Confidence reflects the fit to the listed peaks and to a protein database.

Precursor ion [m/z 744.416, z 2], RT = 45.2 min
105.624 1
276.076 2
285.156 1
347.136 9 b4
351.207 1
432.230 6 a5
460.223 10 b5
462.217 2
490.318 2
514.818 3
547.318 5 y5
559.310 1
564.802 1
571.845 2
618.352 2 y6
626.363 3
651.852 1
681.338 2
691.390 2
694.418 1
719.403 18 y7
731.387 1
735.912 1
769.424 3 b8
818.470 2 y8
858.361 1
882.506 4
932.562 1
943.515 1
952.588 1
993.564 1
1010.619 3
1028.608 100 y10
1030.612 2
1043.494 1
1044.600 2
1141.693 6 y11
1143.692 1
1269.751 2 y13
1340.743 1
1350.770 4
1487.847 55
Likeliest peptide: M(+15.99)AGAIPLVTAGSQKK (99%)
Molecular formula: C64H114N18O20S; Explained intensity: 61%; Backbone bonds with an ion: 7 of 14; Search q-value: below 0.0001; Protein: Quinone oxidoreductase PIG3 (TP53I3, Q53FA7); Protein positions: 163-177; Measured neutral mass: 1486.817 Da

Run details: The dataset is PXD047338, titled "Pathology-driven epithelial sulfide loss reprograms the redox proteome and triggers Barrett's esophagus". The specimen is from Homo sapiens. The study examines protein persulfidation and total proteome changes in esophageal epithelium across healthy squamous, reflux-exposed (GERD) and metaplastic (Barrett's esophagus) tissue from patients. Experimental models altering hydrogen sulfide levels are also used. Recorded for this sample: material: esophageal biopsy. The proteins had been digested by trypsin. Tandem mass spectra were obtained on timsTOF Pro 2.